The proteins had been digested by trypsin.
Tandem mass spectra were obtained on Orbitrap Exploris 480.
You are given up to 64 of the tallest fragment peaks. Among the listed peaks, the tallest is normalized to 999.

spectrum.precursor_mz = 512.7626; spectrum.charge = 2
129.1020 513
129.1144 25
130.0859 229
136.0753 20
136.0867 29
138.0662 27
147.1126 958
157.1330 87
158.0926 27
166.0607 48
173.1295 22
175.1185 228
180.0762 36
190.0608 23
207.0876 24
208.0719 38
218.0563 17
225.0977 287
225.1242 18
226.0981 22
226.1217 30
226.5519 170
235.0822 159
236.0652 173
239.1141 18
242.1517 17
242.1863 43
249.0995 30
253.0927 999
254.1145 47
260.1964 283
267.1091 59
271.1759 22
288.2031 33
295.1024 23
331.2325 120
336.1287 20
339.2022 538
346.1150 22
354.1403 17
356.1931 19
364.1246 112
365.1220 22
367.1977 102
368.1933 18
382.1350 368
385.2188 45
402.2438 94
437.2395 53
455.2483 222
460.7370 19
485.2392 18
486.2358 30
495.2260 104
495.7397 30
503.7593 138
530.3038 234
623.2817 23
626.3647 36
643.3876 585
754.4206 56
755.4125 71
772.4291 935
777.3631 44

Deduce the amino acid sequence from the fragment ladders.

Since the precursor at m/z 512.7626 has charge 2+, its neutral mass is 1023.511 Da.

From a start of water plus a proton (19.018), the y ions read from the C-terminal end:
y1 175.1185: +156.1007 = R
y2 288.2031: +113.0846 = L/I
y3 402.2438: +114.0407 = N
y4 530.3038: +128.0600 = Q
y5 643.3876: +113.0838 = L/I
y6 772.4291: +129.0415 = E
The last y ion falls 252.09 short of MH+, which corresponds to a mass that would fit D + H

b ions in order from the N-terminus, measured from a proton (1.007):
b2 253.0927: +252.0854 = a mass that would fit D + H
b3 382.1350: +129.0423 = E
b5 623.2817: +241.1467 = a mass that would fit L/I + Q
Between the last b ion and the whole peptide (MH+ - H2O): 383.23 = a gap that this step does not resolve

Result: [252.0854]ELQNLR, incomplete where a mass is shown. L = Leu or Ile.

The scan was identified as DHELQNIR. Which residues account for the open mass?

DH accounts for the 252.0854 gap (calc. 252.086).
The peptide's calculated mass is 1023.510 Da.

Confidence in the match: 0.99
Peak annotations: 129.1144 is imm(R), 158.0926 is y1-NH3, 175.1185 is y1, 225.0977 is a2, 235.0822 is b2-H2O, 239.1141 is HE-CO internal, 242.1517 is LQ internal, 249.0995 is HE-H2O internal, 253.0927 is b2, 267.1091 is HE internal, 271.1759 is y2-NH3, 288.2031 is y2, 354.1403 is a3, 356.1931 is LQN internal, 364.1246 is b3-H2O, 382.1350 is b3, 385.2188 is y3-NH3, 402.2438 is y3, 455.2483 is y7^2, 503.7593 is precursor-H2O^2, 530.3038 is y4, 623.2817 is b5, 626.3647 is y5-NH3, 643.3876 is y5, 754.4206 is y6-H2O, 772.4291 is y6